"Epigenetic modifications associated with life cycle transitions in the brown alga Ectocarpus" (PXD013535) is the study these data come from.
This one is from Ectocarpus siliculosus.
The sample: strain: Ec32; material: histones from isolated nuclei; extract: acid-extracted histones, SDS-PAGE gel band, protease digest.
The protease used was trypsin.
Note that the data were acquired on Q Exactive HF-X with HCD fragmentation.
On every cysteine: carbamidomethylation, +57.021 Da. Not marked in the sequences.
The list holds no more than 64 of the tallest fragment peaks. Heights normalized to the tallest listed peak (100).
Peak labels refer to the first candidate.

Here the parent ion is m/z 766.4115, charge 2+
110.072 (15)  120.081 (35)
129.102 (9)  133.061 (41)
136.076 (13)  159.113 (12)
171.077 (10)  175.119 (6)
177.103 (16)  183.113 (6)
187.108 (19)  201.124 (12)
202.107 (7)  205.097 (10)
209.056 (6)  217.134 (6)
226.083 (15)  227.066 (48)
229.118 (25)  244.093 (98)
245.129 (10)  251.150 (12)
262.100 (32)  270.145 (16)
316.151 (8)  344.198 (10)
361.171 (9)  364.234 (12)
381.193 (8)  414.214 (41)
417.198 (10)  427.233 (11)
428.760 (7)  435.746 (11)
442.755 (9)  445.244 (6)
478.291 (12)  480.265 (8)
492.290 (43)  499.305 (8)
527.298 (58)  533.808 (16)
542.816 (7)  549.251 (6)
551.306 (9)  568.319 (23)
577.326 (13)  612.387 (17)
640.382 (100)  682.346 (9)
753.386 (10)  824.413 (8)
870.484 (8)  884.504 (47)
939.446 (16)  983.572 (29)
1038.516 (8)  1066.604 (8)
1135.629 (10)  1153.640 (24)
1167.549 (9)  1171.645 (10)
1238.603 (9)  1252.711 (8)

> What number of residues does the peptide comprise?
Residues: 13.

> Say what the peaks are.
H immonium: 110.072
F immonium: 120.081
y1: 133.061
Y immonium: 136.076
int. SV-28: 159.113
int. VT-18: 183.113
int. SV: 187.108
int. VT: 201.124
int. PF-28: 217.134
int. VE: 229.118
y2-18: 244.093
int. PF: 245.129
int. LH: 251.150
y2: 262.100
int. SVE: 316.151
int. PFV: 344.198
y3: 361.171
int. LHL: 364.234
b3: 414.214
int. TSVE: 417.198
b7^2: 442.755
int. PFVT: 445.244
b8^2: 492.290
a4: 499.305
b4: 527.298
b9-18^2: 533.808
b9^2: 542.816
y5: 549.251
b10-18^2: 577.326
a5: 612.387
b5: 640.382
b7: 884.504
b8: 983.572
b9-18: 1066.604
b10-18: 1153.640
b10: 1171.645
b11-18: 1252.711

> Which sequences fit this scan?
YLHLLPFVTSVEN
ID confidence: confident
Lower-ranked matches: -